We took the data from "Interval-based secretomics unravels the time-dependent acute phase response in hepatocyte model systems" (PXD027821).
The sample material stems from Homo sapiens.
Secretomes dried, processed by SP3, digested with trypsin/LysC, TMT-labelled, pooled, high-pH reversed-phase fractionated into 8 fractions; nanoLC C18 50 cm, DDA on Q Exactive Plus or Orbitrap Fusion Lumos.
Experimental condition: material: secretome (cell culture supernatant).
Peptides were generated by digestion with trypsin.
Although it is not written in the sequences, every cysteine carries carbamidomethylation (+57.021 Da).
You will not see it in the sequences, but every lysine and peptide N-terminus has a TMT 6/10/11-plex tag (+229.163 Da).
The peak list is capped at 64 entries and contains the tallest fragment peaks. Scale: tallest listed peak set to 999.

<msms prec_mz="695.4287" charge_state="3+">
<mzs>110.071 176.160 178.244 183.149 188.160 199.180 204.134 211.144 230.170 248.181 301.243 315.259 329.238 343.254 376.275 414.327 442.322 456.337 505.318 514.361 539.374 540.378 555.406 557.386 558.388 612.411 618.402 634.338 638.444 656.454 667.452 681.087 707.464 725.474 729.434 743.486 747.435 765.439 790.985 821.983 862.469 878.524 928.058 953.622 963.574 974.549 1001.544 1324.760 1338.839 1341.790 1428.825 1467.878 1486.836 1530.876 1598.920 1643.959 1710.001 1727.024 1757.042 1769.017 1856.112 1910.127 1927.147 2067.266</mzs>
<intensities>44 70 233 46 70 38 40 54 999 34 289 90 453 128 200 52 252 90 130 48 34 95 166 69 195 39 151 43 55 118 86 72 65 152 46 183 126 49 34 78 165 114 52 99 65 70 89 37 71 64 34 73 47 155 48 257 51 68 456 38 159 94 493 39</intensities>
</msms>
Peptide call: VILTSPLIRDELEK
Confidence: 99%
Elemental formula: C89[13C]8H168N20[15N]2O27
Theoretical neutral mass: 2083.2658 Da
Precursor mass error: -0.8 ppm
Share of listed intensity explained: 49%
Bond coverage: 10 of 13
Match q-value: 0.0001
Species: Homo sapiens
Observed mass: 2083.264 Da
Order not fixed by the main ion series: P6-L7, I8-R9, D10-E11
Explained peaks:
- 376.28: y1 +K
- 505.32: y2 +E
- 618.40: y3 +L
- 862.47: y5 +DE
- 1341.79: y9
- 1428.83: y10 +S
- 765.44: y11²⁺ +T
- 821.98: y12²⁺ +L
- 878.52: y13²⁺ +I
- 329.24: b1 +V
- 442.32: b2 +I
- 555.41: b3 +L
- 656.45: b4 +T
- 743.49: b5 +S
- 953.62: b7 +PL
- 729.43: y4-H2O
- 1001.54: y6-NH3
- 1324.76: y9-NH3
- 638.44: b4-H2O
- 725.47: b5-H2O
- 301.24: a1
- 414.33: a2
- 230.17: tag ion